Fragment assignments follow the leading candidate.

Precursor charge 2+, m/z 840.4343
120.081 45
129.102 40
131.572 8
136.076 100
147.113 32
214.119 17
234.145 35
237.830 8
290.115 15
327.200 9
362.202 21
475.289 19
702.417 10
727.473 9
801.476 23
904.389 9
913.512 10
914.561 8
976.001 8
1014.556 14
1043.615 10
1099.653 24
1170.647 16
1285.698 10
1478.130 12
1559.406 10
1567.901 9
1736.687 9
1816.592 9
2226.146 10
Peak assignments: y1 +K at 147.113; y2 +S at 234.145; y3 +Q at 362.202; y4 +L at 475.289; y6 +NL at 702.417; y7 +V at 801.476; y8 +I at 914.561; y10 +GQ at 1099.653; y12 +DA at 1285.698; y1-H2O at 129.102; b3-H2O at 290.115; int(VN) at 214.119; int(IVN) at 327.200; imm Y at 136.076
Possible identities:
1. GSYSDAGQIVNLLQSK | 99%
Mods: none | Explained intensity: 65% | Bonds covered: 9 of 15 | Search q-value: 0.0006 | Protein: Resolvase homolog YokA (yokA, O32006) | Neutral mass: 1678.854 Da

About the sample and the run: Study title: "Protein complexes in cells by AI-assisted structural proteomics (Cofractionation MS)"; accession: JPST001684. Origin (species): Bacillus subtilis subsp. subtilis str. 168. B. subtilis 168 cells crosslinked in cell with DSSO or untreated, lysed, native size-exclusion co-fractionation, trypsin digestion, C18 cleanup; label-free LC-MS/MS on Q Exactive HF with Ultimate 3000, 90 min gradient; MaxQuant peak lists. Sample conditions: strain: 168. Protein cleavage by trypsin.